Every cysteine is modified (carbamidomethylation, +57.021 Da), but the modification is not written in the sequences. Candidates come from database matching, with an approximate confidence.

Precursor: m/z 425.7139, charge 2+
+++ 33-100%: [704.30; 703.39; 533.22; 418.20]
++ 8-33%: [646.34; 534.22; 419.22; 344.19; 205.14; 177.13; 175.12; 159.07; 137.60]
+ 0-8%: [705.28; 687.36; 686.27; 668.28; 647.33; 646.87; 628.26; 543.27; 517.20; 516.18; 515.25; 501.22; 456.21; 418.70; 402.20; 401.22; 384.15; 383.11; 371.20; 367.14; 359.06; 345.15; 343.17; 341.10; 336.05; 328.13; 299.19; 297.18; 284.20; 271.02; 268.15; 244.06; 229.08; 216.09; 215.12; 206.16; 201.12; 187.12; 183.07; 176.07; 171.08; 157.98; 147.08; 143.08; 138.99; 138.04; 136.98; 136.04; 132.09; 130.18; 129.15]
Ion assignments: 175.12: y1 +R, 418.20: y3 +GW, 533.22: y4 +D, 646.34: y5 +I, 703.39: y6 +G, 205.14: b2 +FG, 344.19: y2-NH3, 401.22: y3-NH3, 515.25: y4-H2O, 516.18: y4-NH3, 187.12: b2-H2O, 177.13: a2, 159.07: imm. W, 534.22: y4 M+1
Proposed sequence: FGIDGWR
Certainty: 99%
Could also be: none in contention
PTMs: none
Error: -0.1 ppm
Explained intensity: 55%
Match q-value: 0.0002
Species: Trichodesmium erythraeum
Precursor neutral mass: 849.413 Da
Residues the ladder does not order: G5-W6

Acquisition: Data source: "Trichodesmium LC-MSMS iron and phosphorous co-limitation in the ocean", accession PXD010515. The origin of the sample is Trichodesmium erythraeum IMS101. Conditions of this sample: strain: IMS101. The protein sample was treated with trypsin for digestion. The mass spectrometer used for acquisition was Orbitrap Fusion. The fragment scans are low resolution (about ±0.5 m/z).